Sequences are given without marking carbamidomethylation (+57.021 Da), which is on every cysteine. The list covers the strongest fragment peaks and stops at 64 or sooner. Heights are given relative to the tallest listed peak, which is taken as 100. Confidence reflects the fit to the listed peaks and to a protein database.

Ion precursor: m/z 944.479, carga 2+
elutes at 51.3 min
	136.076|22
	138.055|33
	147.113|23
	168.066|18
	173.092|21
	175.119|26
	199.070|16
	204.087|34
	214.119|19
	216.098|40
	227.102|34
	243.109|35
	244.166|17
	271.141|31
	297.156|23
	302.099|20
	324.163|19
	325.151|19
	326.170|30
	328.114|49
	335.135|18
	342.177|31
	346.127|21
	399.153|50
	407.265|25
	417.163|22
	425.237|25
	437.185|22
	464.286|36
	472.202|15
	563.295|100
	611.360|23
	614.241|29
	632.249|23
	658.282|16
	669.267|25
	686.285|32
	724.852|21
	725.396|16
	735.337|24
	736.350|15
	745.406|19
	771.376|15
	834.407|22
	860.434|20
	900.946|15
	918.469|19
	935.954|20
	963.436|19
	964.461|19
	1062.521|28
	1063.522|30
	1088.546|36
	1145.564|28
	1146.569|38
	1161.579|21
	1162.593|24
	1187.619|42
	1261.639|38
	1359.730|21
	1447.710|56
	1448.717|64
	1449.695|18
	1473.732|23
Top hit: VNGAVWDLDRPFEGNAK
Assignment confidence: moderate
Neutral mass: 1886.943 Da
Explained peaks: {"147.113": "y1 +K", "918.469": "y8", "1146.569": "y10 +LD", "1261.639": "y11 +D", "1447.710": "y12 +W", "214.119": "b2 +VN", "271.141": "b3 +G", "342.177": "b4 +A", "324.163": "b4-H2O", "325.151": "b4-NH3", "935.954": "p-NH3++", "1448.717": "y12 isotope"}

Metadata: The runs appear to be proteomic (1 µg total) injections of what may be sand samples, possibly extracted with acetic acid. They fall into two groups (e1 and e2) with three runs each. Enzymatic digestion was performed using trypsin. Spectra were acquired by HCD fragmentation.